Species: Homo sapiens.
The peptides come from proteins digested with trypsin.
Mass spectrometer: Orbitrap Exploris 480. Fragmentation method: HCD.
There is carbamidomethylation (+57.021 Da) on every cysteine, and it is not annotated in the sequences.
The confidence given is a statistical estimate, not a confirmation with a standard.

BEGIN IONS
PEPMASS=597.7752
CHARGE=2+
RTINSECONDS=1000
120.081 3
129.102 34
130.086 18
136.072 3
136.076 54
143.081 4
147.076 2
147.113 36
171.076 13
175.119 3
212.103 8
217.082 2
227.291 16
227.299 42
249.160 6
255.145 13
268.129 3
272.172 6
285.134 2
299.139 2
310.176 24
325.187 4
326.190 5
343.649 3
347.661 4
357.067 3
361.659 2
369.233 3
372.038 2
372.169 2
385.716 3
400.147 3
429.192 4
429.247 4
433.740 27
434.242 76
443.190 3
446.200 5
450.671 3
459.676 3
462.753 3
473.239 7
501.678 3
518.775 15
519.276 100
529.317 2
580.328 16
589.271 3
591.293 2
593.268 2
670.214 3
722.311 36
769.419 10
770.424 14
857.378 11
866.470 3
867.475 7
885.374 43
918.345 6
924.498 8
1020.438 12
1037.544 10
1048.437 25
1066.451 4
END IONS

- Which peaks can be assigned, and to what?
  136.076 → Y immonium
885.374 → b(7)
722.311 → b(6)
147.113 → y(1)
129.102 → y(1)-H2O
1048.437 → b(8)
310.176 → y(2)
130.086 → y(1)-NH3
1020.438 → a(8)
857.378 → a(7)
473.239 → y(3)
446.200 → b(4)
443.190 → b(7)++
120.081 → F immonium
593.268 → b(5)
361.659 → b(6)++
147.076 → a(2)

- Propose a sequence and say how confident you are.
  {"SSRDFEYYK": "confident"}

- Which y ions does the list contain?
  y1, y2 and y3.

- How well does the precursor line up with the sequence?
  That is an error of +0.5 ppm, since the calculated m/z is 597.7749.

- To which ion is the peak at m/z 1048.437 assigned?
  At m/z 1048.437: b(8), corresponding to the first 8 residues (SSRDFEYY), charge 1+.